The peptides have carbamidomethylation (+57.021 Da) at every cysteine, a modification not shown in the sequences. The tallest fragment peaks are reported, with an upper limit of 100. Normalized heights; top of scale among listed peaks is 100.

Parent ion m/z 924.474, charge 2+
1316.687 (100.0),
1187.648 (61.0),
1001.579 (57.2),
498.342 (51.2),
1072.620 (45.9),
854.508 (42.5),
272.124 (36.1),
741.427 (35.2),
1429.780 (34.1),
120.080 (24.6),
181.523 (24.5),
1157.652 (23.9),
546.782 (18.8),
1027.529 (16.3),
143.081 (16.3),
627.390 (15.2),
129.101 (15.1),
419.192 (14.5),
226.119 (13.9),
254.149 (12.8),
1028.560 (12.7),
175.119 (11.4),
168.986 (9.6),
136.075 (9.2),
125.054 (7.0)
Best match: AAEFLEDAFLNEPLLR
Conf.: confident
Molecular formula: C85H130N20O26
Calculated mass: 1846.9465 Da
Order taken from the database: P13-L15
What each peak is:
175.12 → y1 +R
498.34 → y4 +PLL
627.39 → y5 +E
741.43 → y6 +N
854.51 → y7 +L
1001.58 → y8 +F
1072.62 → y9 +A
1187.65 → y10 +D
1316.69 → y11 +E
1429.78 → y12 +L
143.08 → b2 +AA
272.12 → b3 +E
419.19 → b4 +F
120.08 → Imm-F

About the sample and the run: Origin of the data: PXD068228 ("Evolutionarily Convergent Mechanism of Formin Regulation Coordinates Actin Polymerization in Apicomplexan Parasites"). Sample origin: Toxoplasma gondii ME49. Conditions of this sample: strain: ME49; extract: in-gel tryptic digest. The sample was digested using trypsin. Note that the instrument was Orbitrap Eclipse.